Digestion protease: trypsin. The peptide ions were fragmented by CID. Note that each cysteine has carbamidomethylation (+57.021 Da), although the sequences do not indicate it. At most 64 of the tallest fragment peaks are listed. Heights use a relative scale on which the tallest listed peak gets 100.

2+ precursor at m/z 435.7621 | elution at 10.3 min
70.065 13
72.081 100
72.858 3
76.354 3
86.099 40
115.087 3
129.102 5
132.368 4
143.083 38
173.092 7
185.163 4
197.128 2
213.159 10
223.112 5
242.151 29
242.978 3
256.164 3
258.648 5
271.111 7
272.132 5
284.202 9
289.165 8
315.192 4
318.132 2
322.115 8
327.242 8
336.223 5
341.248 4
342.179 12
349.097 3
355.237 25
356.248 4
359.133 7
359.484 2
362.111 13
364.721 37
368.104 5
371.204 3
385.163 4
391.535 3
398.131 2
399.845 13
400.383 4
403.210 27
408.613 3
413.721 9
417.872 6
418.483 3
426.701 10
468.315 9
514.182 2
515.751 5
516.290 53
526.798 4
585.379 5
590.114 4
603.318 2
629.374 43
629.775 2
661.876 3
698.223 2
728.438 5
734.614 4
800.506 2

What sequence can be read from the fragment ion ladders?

The precursor sits at m/z 435.7621 with charge 2+, so the neutral mass is 869.510 Da.

Reading the y ions from the C-terminus, with water plus a proton (19.018) as the start:
y2 289.165: +270.147 = a gap (could be N + R, in either order)
y3 403.210: +114.045 = N
y4 516.290: +113.080 = L/I
y5 629.374: +113.084 = L/I
y6 728.438: +99.064 = V
Spacing between the final y ion and MH+: 142.08 = a gap consistent with A + A

In the b series, reading runs from the N-terminus and begins at a proton (1.007):
b2 143.083: +142.076 = a gap consistent with A + A
b3 242.151: +99.068 = V
b4 355.237: +113.086 = L/I
b5 468.315: +113.078 = L/I
Last b ion to MH+ minus water: 384.19 = an open gap

These steps get as far as <142.076>VLLN<270.147>, leaving the gaps open. L = Leu or Ile.

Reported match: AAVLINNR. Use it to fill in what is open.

AA weighs 142.074, for the gap of 142.076.
NR weighs 270.144, for the gap of 270.147.
Peptide mass: 869.508 Da (calculated).

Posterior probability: 0.95
Matched peaks: y2 = 289.165, y3 = 403.210, y4 = 516.290, y4++ = 258.648, y5 = 629.374, y5++ = 315.192, y6 = 728.438, y6++ = 364.721, b2 = 143.083, b3 = 242.151, b4 = 355.237, b5 = 468.315, y2-NH3 = 272.132, a2 = 115.087, a4 = 327.242, int(VL-CO) = 185.163, int(VL) = 213.159, int(INN) = 342.179, immonium V = 72.081, immonium L/I = 86.099